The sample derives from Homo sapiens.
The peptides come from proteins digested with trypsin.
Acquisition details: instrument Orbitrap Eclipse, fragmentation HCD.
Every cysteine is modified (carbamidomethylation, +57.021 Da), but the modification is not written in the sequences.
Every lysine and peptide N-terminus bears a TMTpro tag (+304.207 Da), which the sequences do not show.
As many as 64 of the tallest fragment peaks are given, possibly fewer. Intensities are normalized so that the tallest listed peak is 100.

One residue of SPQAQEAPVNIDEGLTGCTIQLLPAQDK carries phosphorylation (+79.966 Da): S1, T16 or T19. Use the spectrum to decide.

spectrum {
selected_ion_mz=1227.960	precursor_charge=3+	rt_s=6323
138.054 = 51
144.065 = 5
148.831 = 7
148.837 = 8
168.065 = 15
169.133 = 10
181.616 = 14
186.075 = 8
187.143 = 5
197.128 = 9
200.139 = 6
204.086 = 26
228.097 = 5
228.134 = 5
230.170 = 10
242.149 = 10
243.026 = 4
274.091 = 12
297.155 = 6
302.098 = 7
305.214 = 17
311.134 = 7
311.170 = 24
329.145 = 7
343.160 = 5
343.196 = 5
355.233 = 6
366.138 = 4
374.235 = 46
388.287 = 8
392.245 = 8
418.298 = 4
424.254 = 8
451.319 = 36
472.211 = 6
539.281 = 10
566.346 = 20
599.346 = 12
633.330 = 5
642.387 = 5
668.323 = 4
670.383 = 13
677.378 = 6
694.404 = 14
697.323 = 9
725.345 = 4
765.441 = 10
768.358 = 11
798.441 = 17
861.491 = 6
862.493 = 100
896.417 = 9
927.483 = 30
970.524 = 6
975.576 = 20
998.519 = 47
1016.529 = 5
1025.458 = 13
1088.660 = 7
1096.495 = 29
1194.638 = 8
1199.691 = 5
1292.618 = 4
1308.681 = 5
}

The modification resides on S1; written in full, S(ph)PQAQEAPVNIDEGLTGCTIQLLPAQDK. Evidence: b4+ at 768.358, b6+ at 1025.458 and b7+ at 1096.495. Fits S1. Does not fit T16. The signal assigned to b4+ at 768.358, b6+ at 1025.458 and b7+ at 1096.495 is compatible with S1 and not with T19.

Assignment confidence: secure
Fragment ions: 862.493 is y5+; 998.519 is b7-H3PO4+; 451.319 is y1+; 927.483 is b6-H3PO4+; 1096.495 is b7+; 311.170 is int PVN; 975.576 is y6+; 566.346 is y2+; 305.214 is intact tag; 798.441 is b5-H3PO4+; 694.404 is y3+; 1025.458 is b6+; 670.383 is b4-H3PO4+; 599.346 is b3-H3PO4+; 768.358 is b4+; 765.441 is y4+; 539.281 is int PVNID; 169.133 is int PV-CO; 242.149 is int IQ; 697.323 is b3+; 896.417 is b5+; 197.128 is int PV; 424.254 is int PVNI; 1194.638 is b9-H3PO4+; 329.145 is int AQE; 311.134 is int AQE-H2O; 302.098 is int DEG; 1088.660 is y7+; 297.155 is int PQA; 355.233 is int IQL; 472.211 is b1+; 200.139 is int NI-CO; 677.378 is y3-NH3+; 343.196 is int TIQ; 1308.681 is b10-H3PO4+; 1199.691 is y8-NH3+; 228.134 is int NI; 343.160 is int NID; 668.323 is int PVNIDE; 1292.618 is b9+